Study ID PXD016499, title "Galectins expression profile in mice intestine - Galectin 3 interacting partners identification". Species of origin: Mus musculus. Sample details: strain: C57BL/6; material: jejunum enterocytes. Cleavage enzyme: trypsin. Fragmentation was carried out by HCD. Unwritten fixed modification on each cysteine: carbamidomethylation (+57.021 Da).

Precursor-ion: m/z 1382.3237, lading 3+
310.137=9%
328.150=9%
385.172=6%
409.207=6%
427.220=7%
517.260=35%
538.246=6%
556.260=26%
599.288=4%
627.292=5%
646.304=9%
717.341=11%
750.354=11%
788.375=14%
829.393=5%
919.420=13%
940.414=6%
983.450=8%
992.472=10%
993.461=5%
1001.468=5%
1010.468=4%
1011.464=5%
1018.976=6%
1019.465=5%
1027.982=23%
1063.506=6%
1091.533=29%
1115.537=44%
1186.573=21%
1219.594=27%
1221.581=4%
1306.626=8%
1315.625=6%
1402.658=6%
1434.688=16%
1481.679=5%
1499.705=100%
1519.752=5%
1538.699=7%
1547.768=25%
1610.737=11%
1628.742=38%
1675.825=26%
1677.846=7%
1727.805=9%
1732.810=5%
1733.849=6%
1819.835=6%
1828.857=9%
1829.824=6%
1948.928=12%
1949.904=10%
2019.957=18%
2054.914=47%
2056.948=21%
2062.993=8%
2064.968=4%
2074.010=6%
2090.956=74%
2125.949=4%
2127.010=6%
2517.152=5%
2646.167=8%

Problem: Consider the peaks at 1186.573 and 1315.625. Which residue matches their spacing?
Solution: The spacing of 129.052 matches glutamate (E), whose residue mass is 129.043.

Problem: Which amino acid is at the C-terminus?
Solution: Lysine (K).

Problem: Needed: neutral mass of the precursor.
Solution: The neutral mass is 4143.949 Da, from (m/z − 1.00728) × 3.

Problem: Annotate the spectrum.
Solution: 517.26 = y5, 646.30 = y6, 717.34 = y7, 788.38 = y8, 919.42 = y9, 1115.54 = y11, 1186.57 = y12, 1315.63 = y13, 1402.66 = y14, 1499.71 = y15, 750.35 = y15^2, 1628.74 = y16, 1727.81 = y17, 1828.86 = y18, 1027.98 = y20^2, 1063.51 = y21^2, 992.47 = b8, 1091.53 = b9, 1219.59 = b10, 1306.63 = b11, 1434.69 = b12, 1547.77 = b13, 1675.83 = b14, 1948.93 = b17, 2019.96 = b18, 1001.47 = y10-NH3, 1481.68 = y15-H2O, 1610.74 = y16-H2O, 1018.98 = y20-H2O^2, 1019.47 = y20-NH3^2, 1949.90 = y37-H2O^2, 310.14 = int(PET-H2O), 328.15 = int(PET), 385.17 = int(PSEA), 427.22 = int(PETV), 556.26 = int(PETVE), 599.29 = int(PVMAAE)

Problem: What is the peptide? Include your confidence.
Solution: DLESLRDYVQSQLQGSEAAPETVEPSEAPVMAAEPTGDK (99%)